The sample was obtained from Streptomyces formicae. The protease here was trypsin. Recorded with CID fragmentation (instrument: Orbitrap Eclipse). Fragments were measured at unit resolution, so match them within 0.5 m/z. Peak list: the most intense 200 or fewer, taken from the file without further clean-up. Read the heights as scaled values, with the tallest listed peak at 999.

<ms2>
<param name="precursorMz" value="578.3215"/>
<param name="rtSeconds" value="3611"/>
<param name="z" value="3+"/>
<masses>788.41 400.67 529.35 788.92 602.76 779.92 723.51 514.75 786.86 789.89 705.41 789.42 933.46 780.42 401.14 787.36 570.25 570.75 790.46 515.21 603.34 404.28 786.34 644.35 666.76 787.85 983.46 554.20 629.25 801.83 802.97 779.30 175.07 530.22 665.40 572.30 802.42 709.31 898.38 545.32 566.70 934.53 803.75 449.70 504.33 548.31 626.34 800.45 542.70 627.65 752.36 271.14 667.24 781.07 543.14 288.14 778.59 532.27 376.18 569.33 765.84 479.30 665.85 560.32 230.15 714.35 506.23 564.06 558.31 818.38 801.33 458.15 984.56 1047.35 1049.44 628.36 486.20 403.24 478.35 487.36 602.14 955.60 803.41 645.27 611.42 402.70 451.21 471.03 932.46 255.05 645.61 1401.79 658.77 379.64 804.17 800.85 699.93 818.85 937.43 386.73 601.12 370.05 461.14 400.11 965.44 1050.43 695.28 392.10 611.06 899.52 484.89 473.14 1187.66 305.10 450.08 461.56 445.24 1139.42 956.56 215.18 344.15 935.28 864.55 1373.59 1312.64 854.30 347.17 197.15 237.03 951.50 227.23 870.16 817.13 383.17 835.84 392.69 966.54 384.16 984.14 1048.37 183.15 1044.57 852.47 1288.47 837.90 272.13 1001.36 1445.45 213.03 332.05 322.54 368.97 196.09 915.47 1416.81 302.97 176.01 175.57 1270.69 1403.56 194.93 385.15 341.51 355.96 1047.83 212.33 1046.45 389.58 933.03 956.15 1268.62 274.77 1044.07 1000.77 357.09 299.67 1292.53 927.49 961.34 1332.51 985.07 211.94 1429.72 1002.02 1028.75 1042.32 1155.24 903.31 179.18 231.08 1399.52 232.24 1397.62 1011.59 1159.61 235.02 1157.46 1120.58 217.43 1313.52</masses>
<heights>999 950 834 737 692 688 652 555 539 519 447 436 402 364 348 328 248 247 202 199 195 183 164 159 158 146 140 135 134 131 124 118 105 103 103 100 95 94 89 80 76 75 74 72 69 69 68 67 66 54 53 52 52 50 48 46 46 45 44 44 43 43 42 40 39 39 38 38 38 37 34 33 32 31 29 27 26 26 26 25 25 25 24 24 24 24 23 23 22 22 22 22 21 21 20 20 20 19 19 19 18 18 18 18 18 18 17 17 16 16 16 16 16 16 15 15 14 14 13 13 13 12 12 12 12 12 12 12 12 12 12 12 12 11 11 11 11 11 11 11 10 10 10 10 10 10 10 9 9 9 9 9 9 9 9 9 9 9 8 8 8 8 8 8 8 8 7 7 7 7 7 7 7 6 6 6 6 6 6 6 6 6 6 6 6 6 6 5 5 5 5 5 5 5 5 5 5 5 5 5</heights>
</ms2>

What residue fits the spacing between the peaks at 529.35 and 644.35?
Measured gap 115.00 versus residue mass 115.03: a match to aspartate (D).

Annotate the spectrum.
175.07 → y1
288.14 → y2
529.35 → y4
644.35 → y5
400.67 → y6++
514.75 → y8++
665.40 → y11++
404.28 → b1
705.41 → b4
818.38 → b5
933.46 → b6
545.32 → b7++
602.76 → b8++
666.76 → b9++
723.51 → b10++
779.92 → b11++
271.14 → y2-NH3
626.34 → y5-H2O
570.25 → y9-H2O++
558.31 → b3-H2O
376.18 → a1
548.31 → a3
572.30 → precursor-H2O+++
530.22 → y4 M+1
645.27 → y5 M+1
934.53 → b6 M+1

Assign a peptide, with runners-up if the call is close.
[TMTpro]-VGDEIDRDQLLR
Confidence: high
Could also be: none close

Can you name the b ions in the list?
b1, b4, b5, b6, b7, b8, b9, b10 and b11.

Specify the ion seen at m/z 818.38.
The signal at m/z 818.38 is annotated b5: the first 5 residues (VGDEI), charge 1+.

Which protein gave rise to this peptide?
UvrABC system protein B (uvrB, A0A291Q5Z6), residues 172 to 183.